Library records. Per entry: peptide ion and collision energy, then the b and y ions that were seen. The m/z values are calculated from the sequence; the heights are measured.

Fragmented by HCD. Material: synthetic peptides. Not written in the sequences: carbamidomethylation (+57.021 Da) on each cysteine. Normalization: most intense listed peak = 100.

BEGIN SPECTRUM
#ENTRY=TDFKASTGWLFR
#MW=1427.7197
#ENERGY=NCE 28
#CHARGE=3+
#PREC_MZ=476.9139
435.271	100 y(3)
322.187	54 y(2)
606.830	33 y(10)^2
217.082	30 b(2)
678.372	27 y(5)
621.351	25 y(4)
937.489	22 y(8)
664.343	19 y(11)^2
533.296	16 y(9)^2
175.119	11 y(1)
808.384	11 b(8)
866.452	10 y(7)
218.139	9 y(3)^2
311.179	7 y(4)^2
779.420	6 y(6)
650.314	5 b(6)
563.282	4 b(5)
994.463	4 b(9)
364.150	2 b(3)
497.735	2 b(9)^2
751.362	2 b(7)
339.690	1 y(5)^2
492.245	1 b(4)
END SPECTRUM

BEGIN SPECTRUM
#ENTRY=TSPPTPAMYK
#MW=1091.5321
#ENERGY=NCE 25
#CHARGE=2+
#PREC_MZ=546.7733
452.733	100 y(8)^2
904.460	8 y(8)
807.407	6 y(7)
189.087	3 b(2)
404.207	2 y(7)^2
496.250	1 y(9)^2
END SPECTRUM

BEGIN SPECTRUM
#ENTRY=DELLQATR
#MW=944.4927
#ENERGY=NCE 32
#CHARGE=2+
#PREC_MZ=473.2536
245.077	100 b(2)
588.346	86 y(5)
475.262	83 y(4)
701.430	50 y(6)
347.204	28 y(3)
358.161	27 b(3)
175.119	13 y(1)
276.167	7 y(2)
294.677	2 y(5)^2
471.245	2 b(4)
238.135	1 y(4)^2
END SPECTRUM

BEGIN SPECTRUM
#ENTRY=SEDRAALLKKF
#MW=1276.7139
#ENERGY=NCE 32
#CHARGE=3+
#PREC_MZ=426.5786
294.181	100 y(2)
630.284	86 b(6)
531.327	51 y(9)^2
422.276	44 y(3)
743.368	36 b(7)
535.360	33 y(4)
559.247	28 b(5)
595.848	27 y(10)^2
166.086	22 y(1)
217.082	20 b(2)
488.210	16 b(4)
856.452	13 b(8)
268.184	12 y(4)^2
324.726	12 y(5)^2
648.444	10 y(5)
473.813	9 y(8)^2
984.547	9 b(9)
244.609	8 b(4)^2
280.127	8 b(5)^2
315.646	7 b(6)^2
556.825	7 b(10)^2
360.244	2 y(6)^2
372.188	2 b(7)^2
719.481	2 y(6)
332.109	1 b(3)
END SPECTRUM

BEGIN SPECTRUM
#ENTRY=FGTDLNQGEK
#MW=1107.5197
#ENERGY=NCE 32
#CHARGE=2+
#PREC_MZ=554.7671
205.097	100 b(2)
961.458	80 y(9)
575.278	66 y(5)
688.362	60 y(6)
803.389	59 y(7)
904.437	46 y(8)
333.177	45 y(3)
461.235	27 y(4)
147.113	25 y(1)
306.145	18 b(3)
421.172	13 b(4)
276.155	9 y(2)
452.722	8 y(8)^2
344.685	3 y(6)^2
402.198	2 y(7)^2
534.256	2 b(5)
481.233	1 y(9)^2
END SPECTRUM

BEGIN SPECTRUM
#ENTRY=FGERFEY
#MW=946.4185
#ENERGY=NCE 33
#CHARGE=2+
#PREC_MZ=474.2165
800.357	100 y(6)
182.081	22 y(1)
766.352	22 b(6)
743.336	19 y(5)
490.241	13 b(4)
637.309	12 b(5)
614.293	9 y(4)
205.097	7 b(2)
END SPECTRUM

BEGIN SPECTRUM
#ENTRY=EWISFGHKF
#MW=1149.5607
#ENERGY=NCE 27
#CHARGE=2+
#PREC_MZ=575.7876
722.362	100 y(6)
835.446	72 y(7)
316.129	39 b(2)
635.330	20 y(5)
166.086	15 y(1)
488.262	15 y(4)
418.227	13 y(7)^2
294.181	10 y(2)
431.240	9 y(3)
493.248	8 b(8)^2
361.685	6 y(6)^2
429.201	5 b(7)^2
985.489	5 b(8)
511.266	4 y(8)^2
END SPECTRUM

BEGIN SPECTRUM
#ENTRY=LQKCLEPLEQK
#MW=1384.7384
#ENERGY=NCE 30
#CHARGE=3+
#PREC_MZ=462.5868
614.351	100 y(5)
307.679	40 y(5)^2
275.171	15 y(2)
517.298	15 y(4)
572.805	15 y(9)^2
242.150	14 b(2)
404.214	11 y(3)
530.276	7 b(4)
1016.508	7 y(8)
147.113	5 y(1)
386.705	5 b(6)^2
743.393	5 y(6)
772.402	5 b(6)
643.360	4 b(5)
856.477	4 y(7)
636.834	3 y(10)^2
322.183	1 b(5)^2
END SPECTRUM

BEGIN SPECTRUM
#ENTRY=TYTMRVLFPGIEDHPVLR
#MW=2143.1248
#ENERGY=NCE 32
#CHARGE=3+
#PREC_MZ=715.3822
484.324	100 y(4)
865.453	88 y(7)
621.383	77 y(5)
566.809	76 y(10)^2
1012.528	71 b(8)
1132.611	42 y(10)
940.514	36 y(16)^2
175.119	34 y(1)
1166.603	31 b(10)
736.410	28 y(6)
1035.558	22 y(9)
311.195	18 y(5)^2
1523.756	15 b(13)
752.376	14 b(6)
368.709	13 y(6)^2
433.234	13 b(7)^2
640.347	12 b(11)^2
265.118	9 b(2)
830.911	9 b(14)^2
288.203	8 y(2)
978.537	8 y(8)
1279.679	8 y(11)
489.772	5 y(8)^2
518.283	4 y(9)^2
506.768	3 b(8)^2
583.805	3 b(10)^2
653.308	3 b(5)
1408.729	3 b(12)
242.666	2 y(4)^2
376.692	2 b(6)^2
END SPECTRUM

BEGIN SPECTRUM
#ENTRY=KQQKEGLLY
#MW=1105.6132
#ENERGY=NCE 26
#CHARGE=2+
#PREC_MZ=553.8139
463.277	100 b(8)^2
812.462	63 b(7)
295.165	61 y(2)
978.525	48 y(8)
850.467	40 y(7)
182.081	39 y(1)
385.219	21 b(3)
925.547	20 b(8)
722.408	16 y(6)
489.766	15 y(8)^2
513.314	14 b(4)
257.161	13 b(2)
406.735	12 b(7)^2
642.357	7 b(5)
594.313	4 y(5)
699.378	4 b(6)
END SPECTRUM

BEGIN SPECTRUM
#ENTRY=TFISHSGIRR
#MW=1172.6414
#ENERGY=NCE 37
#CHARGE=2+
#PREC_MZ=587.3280
175.119	100 y(1)
249.123	75 b(2)
730.352	30 b(7)
463.270	26 y(8)^2
999.537	24 b(9)
406.728	23 y(7)^2
812.449	21 y(7)
536.804	15 y(9)^2
588.358	15 y(5)
363.212	14 y(6)^2
725.417	14 y(6)
843.436	14 b(8)
362.207	8 b(3)
501.326	7 y(4)
586.298	5 b(5)
END SPECTRUM

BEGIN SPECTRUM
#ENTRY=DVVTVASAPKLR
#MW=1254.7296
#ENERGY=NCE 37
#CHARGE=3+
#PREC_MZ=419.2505
841.525	100 y(8)
421.266	27 y(8)^2
742.457	27 y(7)
215.103	23 b(2)
513.351	22 y(4)
671.420	13 y(6)
371.732	10 y(7)^2
257.179	5 y(4)^2
584.388	5 y(5)
336.214	4 y(6)^2
416.298	4 y(3)
288.203	3 y(2)
292.698	3 y(5)^2
175.119	2 y(1)
521.324	2 y(10)^2
END SPECTRUM

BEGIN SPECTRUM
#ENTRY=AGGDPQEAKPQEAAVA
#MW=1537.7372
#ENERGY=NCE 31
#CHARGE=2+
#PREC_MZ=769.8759
301.114	100 b(4)
640.299	97 b(13)^2
726.305	68 b(8)
675.818	67 b(14)^2
189.123	58 y(2)
655.268	54 b(7)
619.822	36 y(12)^2
604.781	31 b(12)^2
854.400	30 b(9)
685.352	26 y(7)
1350.628	25 b(14)
186.087	24 b(3)
1238.638	21 y(12)
129.066	20 b(2)
1013.526	16 y(10)
813.446	15 y(8)
725.352	14 b(15)^2
884.484	14 y(9)
1279.591	13 b(13)
398.167	12 b(5)
1208.554	10 b(12)
951.453	9 b(10)
1079.512	8 b(11)
1141.585	8 y(11)
260.160	6 y(3)
331.198	5 y(4)
540.259	5 b(11)^2
END SPECTRUM